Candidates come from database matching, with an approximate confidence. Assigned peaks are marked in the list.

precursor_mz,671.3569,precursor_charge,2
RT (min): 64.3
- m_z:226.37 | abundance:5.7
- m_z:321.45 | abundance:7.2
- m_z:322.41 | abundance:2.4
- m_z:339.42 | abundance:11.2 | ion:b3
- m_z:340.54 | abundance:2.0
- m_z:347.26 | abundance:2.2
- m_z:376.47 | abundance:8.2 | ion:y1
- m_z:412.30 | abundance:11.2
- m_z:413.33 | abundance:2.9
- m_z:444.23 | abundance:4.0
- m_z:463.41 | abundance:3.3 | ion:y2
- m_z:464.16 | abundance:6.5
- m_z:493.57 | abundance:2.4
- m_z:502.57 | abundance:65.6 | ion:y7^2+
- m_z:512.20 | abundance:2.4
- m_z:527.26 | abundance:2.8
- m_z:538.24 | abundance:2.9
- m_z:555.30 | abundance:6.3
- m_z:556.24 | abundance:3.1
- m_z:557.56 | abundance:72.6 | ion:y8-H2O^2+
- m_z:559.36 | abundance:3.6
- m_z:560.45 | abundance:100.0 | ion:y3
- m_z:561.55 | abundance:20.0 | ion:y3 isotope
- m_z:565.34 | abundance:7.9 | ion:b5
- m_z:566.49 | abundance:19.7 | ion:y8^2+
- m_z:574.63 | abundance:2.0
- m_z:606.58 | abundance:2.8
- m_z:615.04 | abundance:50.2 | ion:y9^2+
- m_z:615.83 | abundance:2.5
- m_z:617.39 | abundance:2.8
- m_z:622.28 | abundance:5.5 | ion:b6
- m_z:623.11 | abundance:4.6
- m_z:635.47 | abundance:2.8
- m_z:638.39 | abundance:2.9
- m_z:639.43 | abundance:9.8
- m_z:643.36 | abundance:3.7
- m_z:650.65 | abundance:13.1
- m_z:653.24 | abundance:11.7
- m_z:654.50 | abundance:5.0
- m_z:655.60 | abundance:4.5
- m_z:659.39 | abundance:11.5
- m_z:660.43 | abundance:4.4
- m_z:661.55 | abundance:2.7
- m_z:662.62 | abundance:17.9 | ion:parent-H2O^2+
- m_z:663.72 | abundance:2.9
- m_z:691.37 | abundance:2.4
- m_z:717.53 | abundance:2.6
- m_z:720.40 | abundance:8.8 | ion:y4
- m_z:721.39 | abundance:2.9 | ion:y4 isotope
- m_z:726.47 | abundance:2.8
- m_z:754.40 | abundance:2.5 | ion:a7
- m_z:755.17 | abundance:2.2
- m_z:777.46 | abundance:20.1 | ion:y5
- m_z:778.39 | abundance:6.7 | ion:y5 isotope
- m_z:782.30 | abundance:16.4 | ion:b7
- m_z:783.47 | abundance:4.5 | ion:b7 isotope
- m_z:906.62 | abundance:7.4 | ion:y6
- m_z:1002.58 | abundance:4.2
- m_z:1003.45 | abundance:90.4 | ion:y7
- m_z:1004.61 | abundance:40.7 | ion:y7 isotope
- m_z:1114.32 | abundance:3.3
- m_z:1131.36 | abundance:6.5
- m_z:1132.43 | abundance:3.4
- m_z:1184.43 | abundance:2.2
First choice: LPQPEGC[Carbamidomethyl]PSK[TMT6plex] (confidence 99%)
Mods: carbamidomethylation on C7 and a TMT 6/10/11-plex tag on K10
Chemical formula: C55[13C]4H97N14[15N]O18S
Theoretical neutral mass: 1340.6961 Da
Matched intensity: 76%
Source protein: Inactive tyrosine-protein kinase 7 (Ptk7, Q8BKG3)
Location: 1018-1027
Protein's organism: Mus musculus
Neutral mass: 1340.699 Da

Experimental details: organism=Mus musculus. Sample details: strain: C2C12; material: myoblast cells; treatment: APEX-galectin-1 proximity labeling; extract: streptavidin enrichment of biotinylated proteins. Protein digestion was performed with trypsin. Tandem mass spectra were obtained on Orbitrap Fusion by means of CID fragmentation. Fragment m/z values are accurate only to about 0.5.